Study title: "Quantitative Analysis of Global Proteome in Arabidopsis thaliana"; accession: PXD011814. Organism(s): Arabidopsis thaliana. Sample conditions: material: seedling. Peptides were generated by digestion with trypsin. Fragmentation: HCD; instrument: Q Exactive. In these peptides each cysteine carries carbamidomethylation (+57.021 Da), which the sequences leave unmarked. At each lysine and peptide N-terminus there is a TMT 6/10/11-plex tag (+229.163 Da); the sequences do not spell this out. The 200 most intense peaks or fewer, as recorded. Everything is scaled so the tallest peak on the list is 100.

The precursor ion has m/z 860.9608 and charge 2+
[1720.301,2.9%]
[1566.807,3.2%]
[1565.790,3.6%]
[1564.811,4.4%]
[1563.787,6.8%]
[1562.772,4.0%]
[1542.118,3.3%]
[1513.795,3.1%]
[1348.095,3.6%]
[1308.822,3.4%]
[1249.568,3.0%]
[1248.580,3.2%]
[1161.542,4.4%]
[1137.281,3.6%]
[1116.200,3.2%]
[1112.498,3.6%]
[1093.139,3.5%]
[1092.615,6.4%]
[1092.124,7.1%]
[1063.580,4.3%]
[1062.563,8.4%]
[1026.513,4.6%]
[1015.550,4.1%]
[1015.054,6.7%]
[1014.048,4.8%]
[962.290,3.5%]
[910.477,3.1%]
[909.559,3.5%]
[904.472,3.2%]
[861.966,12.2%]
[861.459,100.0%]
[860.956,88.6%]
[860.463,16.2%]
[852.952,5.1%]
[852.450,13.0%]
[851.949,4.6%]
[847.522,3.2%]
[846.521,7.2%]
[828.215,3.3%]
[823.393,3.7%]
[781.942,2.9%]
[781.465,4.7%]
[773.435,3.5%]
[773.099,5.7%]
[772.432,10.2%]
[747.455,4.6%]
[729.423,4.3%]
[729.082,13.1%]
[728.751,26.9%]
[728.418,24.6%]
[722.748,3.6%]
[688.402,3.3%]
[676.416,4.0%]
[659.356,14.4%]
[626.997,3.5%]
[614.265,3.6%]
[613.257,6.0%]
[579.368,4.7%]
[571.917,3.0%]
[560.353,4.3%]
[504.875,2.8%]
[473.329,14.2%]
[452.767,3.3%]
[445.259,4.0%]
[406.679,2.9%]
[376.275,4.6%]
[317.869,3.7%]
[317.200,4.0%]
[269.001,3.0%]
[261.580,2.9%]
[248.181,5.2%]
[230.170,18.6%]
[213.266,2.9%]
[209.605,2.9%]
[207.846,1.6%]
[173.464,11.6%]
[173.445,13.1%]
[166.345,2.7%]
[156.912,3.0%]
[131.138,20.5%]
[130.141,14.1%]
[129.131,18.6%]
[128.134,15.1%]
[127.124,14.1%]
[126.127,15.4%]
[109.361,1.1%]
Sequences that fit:
- SQVDGSTEQSPK: high, 99%
Modifications: only the fixed ones; Calculated monoisotopic mass: 1719.9045 Da; Precursor mass error: +1.5 ppm; Share of listed intensity explained: 55%; Neutral mass: 1719.907 Da
Interpreted peaks: y1 376.28, y2 473.33, y3 560.35, y8 1062.56, b1 317.20, b2 445.26, b4 659.36, b7 904.47, b9 1161.54, b10 1248.58, p-H2O²⁺ 851.95, p-NH3²⁺ 852.45, p²⁺ 860.96, intact tag 230.17, reporter 126.13, reporter 127.12, reporter 128.13, reporter 129.13, reporter 130.14, reporter 131.14, p-NH3²⁺ 13C 852.95, p²⁺ 13C 861.46, p²⁺ 13C2 861.97